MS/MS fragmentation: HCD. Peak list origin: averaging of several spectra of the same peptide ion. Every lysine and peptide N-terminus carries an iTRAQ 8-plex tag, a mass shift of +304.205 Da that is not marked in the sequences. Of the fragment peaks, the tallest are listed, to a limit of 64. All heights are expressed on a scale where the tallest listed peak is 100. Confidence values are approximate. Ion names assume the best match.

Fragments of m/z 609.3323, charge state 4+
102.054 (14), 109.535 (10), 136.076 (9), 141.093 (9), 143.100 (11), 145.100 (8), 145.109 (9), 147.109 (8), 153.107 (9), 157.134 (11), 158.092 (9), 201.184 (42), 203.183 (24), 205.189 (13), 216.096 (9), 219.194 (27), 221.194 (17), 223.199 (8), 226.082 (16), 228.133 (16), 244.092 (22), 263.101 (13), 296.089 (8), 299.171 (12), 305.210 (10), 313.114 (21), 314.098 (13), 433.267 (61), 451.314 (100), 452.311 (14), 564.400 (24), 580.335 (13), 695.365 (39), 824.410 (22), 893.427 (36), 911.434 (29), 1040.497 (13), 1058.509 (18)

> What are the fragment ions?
{"y1": 451.31, "y2": 564.40, "b1": 433.27, "b2": 580.34, "b3": 695.37, "b4": 824.41, "b5": 911.43, "b6": 1058.51, "b5-H2O": 893.43, "b6-H2O": 1040.50, "internal NE-CO": 216.10, "internal NE-H2O": 226.08, "internal IN": 228.13, "internal NE": 244.09, "internal FD": 263.10, "internal AIN": 299.17, "immonium E": 102.05, "intact tag": 305.21, "y1 13C": 452.31}

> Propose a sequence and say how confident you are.
1. QFDESFINESAINAIK: 0.99